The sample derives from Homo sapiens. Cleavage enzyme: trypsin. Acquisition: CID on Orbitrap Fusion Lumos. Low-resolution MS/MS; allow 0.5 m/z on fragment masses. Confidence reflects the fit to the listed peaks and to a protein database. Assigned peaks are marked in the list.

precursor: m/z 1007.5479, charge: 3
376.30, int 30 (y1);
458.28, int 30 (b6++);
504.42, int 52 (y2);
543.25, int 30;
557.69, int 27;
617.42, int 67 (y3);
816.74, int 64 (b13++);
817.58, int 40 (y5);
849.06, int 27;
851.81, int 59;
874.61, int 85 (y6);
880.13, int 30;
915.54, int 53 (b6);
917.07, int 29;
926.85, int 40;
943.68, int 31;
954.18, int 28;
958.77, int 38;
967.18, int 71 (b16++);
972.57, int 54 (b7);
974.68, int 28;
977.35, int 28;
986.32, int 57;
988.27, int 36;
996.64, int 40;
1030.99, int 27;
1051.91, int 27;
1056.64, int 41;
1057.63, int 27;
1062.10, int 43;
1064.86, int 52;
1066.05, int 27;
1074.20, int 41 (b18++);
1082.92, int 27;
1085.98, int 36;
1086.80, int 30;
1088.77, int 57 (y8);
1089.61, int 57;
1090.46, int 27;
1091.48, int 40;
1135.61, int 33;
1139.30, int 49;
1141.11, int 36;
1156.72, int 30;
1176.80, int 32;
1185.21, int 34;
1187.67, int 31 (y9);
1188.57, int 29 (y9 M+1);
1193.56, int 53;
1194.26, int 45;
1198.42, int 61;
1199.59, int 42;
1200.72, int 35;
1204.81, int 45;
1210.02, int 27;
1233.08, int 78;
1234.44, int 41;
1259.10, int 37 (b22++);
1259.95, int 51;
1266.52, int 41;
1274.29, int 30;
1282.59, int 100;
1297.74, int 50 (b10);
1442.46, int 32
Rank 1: [TMT6plex]-DVEENVGLIVYNGAMVDVGSLLQK[TMT6plex]
Confidence: firm
Mods: a TMT 6/10/11-plex tag on the N-terminus and a TMT 6/10/11-plex tag on K24; Chemical formula: C128[13C]8H224N30[15N]2O42S; Calculated mass: 3019.6306 Da; Bond coverage: 11 of 23; Taxon: Homo sapiens; Residues whose order the peaks leave open: D1-V6, L8-V10, Y11-G13, A14-M15, D17-V18, S20-L21